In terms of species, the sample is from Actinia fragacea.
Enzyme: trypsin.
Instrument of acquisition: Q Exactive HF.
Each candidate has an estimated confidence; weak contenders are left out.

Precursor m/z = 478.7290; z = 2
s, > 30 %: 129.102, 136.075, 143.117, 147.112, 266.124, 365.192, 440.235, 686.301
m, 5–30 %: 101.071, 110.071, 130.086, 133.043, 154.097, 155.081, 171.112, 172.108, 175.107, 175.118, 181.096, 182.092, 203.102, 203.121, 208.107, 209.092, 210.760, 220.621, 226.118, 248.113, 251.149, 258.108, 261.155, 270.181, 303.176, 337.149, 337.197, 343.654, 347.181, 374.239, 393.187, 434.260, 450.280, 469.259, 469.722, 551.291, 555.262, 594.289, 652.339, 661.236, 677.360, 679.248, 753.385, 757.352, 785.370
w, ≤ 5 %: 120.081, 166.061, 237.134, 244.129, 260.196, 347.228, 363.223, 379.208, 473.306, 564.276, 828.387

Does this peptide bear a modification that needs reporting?
Yes, this peptide has carbamidomethylation on C4.

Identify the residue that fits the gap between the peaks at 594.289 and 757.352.
The distance between the peaks is 163.063, which fits the residue mass of tyrosine (Y), 163.063.

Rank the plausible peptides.
QAYC[Carbamidomethyl]SSIK, 99%

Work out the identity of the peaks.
[(101.071, "a1"), (129.102, "y1-H2O"), (130.086, "y1-NH3"), (133.043, "imm(C(cam))"), (136.075, "imm(Y)"), (147.112, "y1"), (172.108, "a2"), (182.092, "b2-H2O"), (260.196, "y2"), (347.228, "y3"), (434.260, "y4"), (469.722, "precursor-H2O^2"), (594.289, "y5"), (679.248, "b6-H2O"), (757.352, "y6"), (828.387, "y7")]